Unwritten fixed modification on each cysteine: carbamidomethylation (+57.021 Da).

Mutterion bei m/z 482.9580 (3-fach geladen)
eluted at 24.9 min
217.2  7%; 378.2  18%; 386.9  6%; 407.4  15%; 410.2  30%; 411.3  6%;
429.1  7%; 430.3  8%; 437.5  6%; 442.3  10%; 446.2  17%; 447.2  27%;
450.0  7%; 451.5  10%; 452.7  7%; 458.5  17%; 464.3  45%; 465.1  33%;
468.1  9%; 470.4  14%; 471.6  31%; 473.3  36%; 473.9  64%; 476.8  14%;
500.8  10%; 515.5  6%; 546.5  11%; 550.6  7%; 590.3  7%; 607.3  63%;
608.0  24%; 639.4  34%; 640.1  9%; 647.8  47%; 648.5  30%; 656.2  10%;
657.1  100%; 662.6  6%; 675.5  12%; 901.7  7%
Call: K[Label:13C(6)]VNVVEQEK[Label:13C(6)]IDK[Label:13C(6)], probability 0.99
Chemical formula: C44[13C]18H109N17O21
Monoisotopic mass: 1445.8588 Da
Error: -4.6 ppm
Intensity explained: 41%
Bonds covered: 9 of 11
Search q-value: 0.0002
Measured neutral mass: 1445.852 Da
Annotated peaks: b2-NH3 at 217.2; y6^2 at 386.9; b4-NH3 at 430.3; y7-H2O^2 at 442.3; b4 at 447.2; y7^2 at 451.5; y8^2 at 500.8; y4 at 515.5; b5 at 546.5; y9^2 at 550.6; b10^2 at 590.3; y10^2 at 607.3; b11^2 at 647.8; y11^2 at 657.1; b6 at 675.5; y7 at 901.7

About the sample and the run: Species: Mus musculus. Conditions of this sample: strain: TtT/GF; material: cultured cells; silac mix: vehicle (light) and TGFβ (heavy); fraction: fraction 11. Protein cleavage by trypsin. Which instrument? LTQ Orbitrap. Fragments were measured at unit resolution, so match them within 0.5 m/z.